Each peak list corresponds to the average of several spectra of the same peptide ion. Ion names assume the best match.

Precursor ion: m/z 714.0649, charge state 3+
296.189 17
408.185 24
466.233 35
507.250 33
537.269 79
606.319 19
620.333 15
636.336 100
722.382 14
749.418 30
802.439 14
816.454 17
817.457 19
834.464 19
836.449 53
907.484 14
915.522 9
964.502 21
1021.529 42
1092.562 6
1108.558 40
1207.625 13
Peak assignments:
296.19 b3-H2O
408.19 int PFY
466.23 y4
507.25 int PFYV
537.27 y5
606.32 int PFYVV
636.34 y6
749.42 y7
816.45 b7-H2O
834.46 b7
836.45 y8
907.48 y9
915.52 b8-H2O
964.50 y10
1021.53 y11
1108.56 y12
1207.63 y13
Sequence: LVTLPFYVVSGGASLVAGSFR
Match confidence: high
Competing matches: -
PTMs: none; Explained intensity: 89%; Backbone bonds with an ion: 11 of 20; Order not fixed by the main ion series: L1-Y7, G18-R21

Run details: Material from Zea mays was analysed. Fragmentation technique: CID.